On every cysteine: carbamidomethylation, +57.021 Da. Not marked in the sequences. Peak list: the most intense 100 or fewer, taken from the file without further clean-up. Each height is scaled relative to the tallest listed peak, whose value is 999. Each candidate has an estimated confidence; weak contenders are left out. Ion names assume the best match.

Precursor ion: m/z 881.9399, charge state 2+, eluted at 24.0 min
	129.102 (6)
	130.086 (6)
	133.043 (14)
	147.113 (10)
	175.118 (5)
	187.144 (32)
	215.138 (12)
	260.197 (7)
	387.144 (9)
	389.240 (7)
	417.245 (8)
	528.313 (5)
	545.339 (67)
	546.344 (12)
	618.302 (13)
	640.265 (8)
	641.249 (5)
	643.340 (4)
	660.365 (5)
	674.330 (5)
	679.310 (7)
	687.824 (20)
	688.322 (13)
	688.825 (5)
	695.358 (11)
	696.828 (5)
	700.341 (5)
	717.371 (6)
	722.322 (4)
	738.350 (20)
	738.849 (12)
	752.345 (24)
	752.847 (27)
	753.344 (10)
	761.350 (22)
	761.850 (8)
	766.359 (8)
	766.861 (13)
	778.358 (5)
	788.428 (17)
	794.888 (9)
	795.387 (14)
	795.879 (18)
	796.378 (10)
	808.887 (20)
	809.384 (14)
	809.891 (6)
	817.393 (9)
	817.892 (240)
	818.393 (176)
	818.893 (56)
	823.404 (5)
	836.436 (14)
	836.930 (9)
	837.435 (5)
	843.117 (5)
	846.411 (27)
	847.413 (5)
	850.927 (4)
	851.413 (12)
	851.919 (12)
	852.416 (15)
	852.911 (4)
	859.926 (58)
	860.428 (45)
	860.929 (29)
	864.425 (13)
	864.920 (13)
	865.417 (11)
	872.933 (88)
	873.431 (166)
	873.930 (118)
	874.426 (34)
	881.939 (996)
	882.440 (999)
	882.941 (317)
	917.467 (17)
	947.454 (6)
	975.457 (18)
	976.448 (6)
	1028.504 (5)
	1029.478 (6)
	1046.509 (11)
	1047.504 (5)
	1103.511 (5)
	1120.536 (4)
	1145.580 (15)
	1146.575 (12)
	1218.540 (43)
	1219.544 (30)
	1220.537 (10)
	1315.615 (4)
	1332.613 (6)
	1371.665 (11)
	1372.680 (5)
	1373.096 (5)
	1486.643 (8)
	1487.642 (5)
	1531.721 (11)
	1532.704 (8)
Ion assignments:
precursor²⁺ iso1	882.440
precursor²⁺	881.939
precursor²⁺ iso2	882.941
precursor-NH3²⁺	873.431
precursor-NH3²⁺ iso1	873.930
precursor-H2O²⁺	872.933
y4	545.339
b10	1218.540
precursor-NH3²⁺ iso2	874.426
a2	187.144
b10 iso1	1219.544
b7	846.411
b12²⁺ iso1	752.847
b12²⁺	752.345
b11²⁺	687.824
b13²⁺	808.887
b8	975.457
y7	917.467
y6	788.428
y9	1145.580
b13²⁺ iso1	809.384
imm(C(cam))	133.043
b5	618.302
b11²⁺ iso1	688.322
y12-NH3²⁺ iso1	766.861
y4 iso1	546.344
y9 iso1	1146.575
b2	215.138
y8	1046.509
y12-NH3	1531.721
y1	147.113
b10 iso2	1220.537
b12²⁺ iso2	753.344
y12-NH3²⁺	766.359
b12-NH3	1486.643
y2	260.197
b11-NH3²⁺	679.310
y3	389.240
y1-H2O	129.102
y1-NH3	130.086
b6	717.371
a8	947.454
y8-NH3	1029.478
b13²⁺ iso2	809.891
b9	1103.511
y8 iso1	1047.504
b7 iso1	847.413
y5	660.365
b12-NH3 iso1	1487.642
b11²⁺ iso2	688.825
y8-H2O	1028.504
b6-NH3	700.341
y4-NH3	528.313
y5-NH3	643.340
Rank 1: TLCSRVEEQDREIK
Match confidence: high
Chemical formula: C71H123N23O27S; Calculated monoisotopic mass: 1761.8679 Da; Intensity explained: 78%; Bonds covered: 10 of 13; Organism: Homo sapiens; Observed mass: 1761.865 Da; Residues the ladder does not order: T1-L2, C3-R5

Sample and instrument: Biological source: Homo sapiens. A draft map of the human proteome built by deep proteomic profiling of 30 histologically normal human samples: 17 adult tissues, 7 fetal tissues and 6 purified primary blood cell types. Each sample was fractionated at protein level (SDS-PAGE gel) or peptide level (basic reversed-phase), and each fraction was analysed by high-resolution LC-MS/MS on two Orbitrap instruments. Recorded for this sample: clinical group: histologically normal; time: fetal; material: testis; extract: basic reversed-phase peptide fractionation; method: basic reversed-phase fractionation, LTQ Orbitrap Elite; fraction: 06. Proteins were cut into peptides with trypsin. Fragmented by HCD.